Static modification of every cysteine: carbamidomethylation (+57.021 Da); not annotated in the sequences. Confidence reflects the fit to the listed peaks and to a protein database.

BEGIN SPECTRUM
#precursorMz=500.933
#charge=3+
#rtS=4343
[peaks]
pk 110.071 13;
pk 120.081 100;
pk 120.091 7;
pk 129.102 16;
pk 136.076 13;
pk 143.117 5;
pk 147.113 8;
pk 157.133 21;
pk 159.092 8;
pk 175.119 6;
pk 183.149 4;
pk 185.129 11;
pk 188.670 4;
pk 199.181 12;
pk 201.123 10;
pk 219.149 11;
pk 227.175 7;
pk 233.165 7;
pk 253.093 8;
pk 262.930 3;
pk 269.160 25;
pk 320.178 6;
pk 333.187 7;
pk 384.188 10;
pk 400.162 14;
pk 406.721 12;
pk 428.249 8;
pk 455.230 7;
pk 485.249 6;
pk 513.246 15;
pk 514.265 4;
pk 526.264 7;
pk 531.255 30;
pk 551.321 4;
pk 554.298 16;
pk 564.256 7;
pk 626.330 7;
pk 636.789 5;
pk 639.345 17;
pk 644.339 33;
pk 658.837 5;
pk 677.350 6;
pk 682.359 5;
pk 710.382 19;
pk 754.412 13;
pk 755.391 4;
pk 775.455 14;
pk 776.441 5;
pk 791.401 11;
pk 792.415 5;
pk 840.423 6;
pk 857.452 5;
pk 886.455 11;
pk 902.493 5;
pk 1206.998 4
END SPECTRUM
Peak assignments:
- 110.071: imm(H)
- 120.081: imm(F)
- 157.133: a2
- 185.129: b2
- 253.093: int. DH
- 269.160: y2
- 320.178: b6²⁺
- 384.188: y3
- 400.162: int. FDH
- 428.249: b4
- 513.246: y4-H2O
- 531.255: y4
- 626.330: y5-H2O
- 639.345: b6
- 644.339: y5
- 658.837: y11²⁺
- 710.382: b7
- 791.401: y6
- 840.423: b8-NH3
- 857.452: b8
Sequence: ALKDPNAFLFDHL (0.99)
PTMs: none
Intensity explained: 57%
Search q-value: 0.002
Precursor neutral mass: 1499.777 Da
Residues the ladder does not order: A1-L2, K3-D4, P5-N6, H12-L13

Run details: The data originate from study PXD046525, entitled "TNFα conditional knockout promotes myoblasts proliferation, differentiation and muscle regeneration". Material from Mus musculus was analysed. Sample conditions: material: primary myoblasts; genotype: floxed control (Tnf flox); time: 2 days differentiation; extract: nuclear protein fraction. Peptides were produced with trypsin as the protease. Instrument = Orbitrap Exploris 480; fragmentation = HCD.